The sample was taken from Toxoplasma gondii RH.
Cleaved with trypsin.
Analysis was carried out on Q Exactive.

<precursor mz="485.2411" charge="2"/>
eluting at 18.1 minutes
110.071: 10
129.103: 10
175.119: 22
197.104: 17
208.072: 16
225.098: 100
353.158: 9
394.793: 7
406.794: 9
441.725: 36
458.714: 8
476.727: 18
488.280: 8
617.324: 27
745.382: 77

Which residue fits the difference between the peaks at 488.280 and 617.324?
The separation is 129.044, consistent with glutamate (E) at residue mass 129.043.

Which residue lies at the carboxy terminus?
R (arginine).

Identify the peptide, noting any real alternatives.
#1 SHQEALER | very strong, 99%

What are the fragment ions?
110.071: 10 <Imm-H>
129.103: 10 <?>
175.119: 22 <y1>
197.104: 17 <a2>
208.072: 16 <?>
225.098: 100 <b2>
353.158: 9 <b3>
394.793: 7 <?>
406.794: 9 <?>
441.725: 36 <y7++>
458.714: 8 <?>
476.727: 18 <precursor-NH3++>
488.280: 8 <y4>
617.324: 27 <y5>
745.382: 77 <y6>

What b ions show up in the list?
b2 and b3.

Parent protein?
valine--tRNA ligase (BN1205_056570, A0A0F7UQB9), residues 640 to 647 (other genes whose proteins hold it: 1).

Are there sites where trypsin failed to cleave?
No, none.